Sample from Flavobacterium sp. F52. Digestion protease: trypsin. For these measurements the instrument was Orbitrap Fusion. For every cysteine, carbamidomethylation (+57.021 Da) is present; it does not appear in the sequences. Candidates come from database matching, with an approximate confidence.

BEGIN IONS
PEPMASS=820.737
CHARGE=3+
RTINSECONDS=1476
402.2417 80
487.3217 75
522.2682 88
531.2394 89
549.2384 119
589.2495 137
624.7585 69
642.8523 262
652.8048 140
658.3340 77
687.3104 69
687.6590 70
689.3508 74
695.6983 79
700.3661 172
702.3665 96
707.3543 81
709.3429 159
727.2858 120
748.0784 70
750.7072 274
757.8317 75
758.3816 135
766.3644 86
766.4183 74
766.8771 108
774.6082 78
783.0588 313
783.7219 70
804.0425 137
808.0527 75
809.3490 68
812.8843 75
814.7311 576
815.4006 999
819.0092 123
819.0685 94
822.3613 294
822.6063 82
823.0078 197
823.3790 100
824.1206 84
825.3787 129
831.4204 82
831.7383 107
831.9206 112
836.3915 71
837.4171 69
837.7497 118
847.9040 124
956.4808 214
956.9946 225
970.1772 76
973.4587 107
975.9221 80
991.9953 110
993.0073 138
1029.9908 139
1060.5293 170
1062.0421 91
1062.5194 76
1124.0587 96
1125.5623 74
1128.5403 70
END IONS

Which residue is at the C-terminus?
Residue: lysine (K).

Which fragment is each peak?
522.2682 → y9(2+)
531.2394 → b9(2+)
549.2384 → b5
642.8523 → y11(2+)
652.8048 → b11(2+)
700.3661 → y12(2+)
707.3543 → y18(3+)
709.3429 → b12(2+)
766.3644 → b13(2+)
766.4183 → y7
814.7311 → prec-H2O(3+)
831.4204 → y14(2+)
831.9206 → y14(2+) isotope
847.9040 → b14(2+)
956.4808 → y16(2+)
991.9953 → y17(2+)
1029.9908 → b17(2+)
1060.5293 → y18(2+)

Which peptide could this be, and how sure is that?
NPEHAHLFN[Deamidated]DKINYHINPTGK
Certainty: 98%